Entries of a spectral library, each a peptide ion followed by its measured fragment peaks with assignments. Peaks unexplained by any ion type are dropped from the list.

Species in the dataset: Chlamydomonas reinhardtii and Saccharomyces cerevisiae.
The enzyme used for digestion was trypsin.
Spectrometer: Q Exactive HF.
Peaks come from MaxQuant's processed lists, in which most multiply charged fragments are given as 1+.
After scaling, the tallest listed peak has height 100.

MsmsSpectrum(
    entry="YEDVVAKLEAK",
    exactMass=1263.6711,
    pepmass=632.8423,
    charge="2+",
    mz_values=[102.055,129.102,130.087,136.076,147.113,200.139,201.124,218.150,265.118,293.113,408.140,460.276,588.374,659.410,758.481,972.571],
    intensity_values=[9.7,66.2,14.4,100.0,34.7,10.5,29.4,21.1,53.3,28.8,47.8,10.0,11.1,29.4,28.5,24.9],
    ion=["Imm-E","y1-H2O","y1-NH3","Imm-Y","y1","y2-H2O","y2-NH3","y2","a2","b2","b3","y4","y5","y6","y7","y9"]
)
Estimated confidence: 99%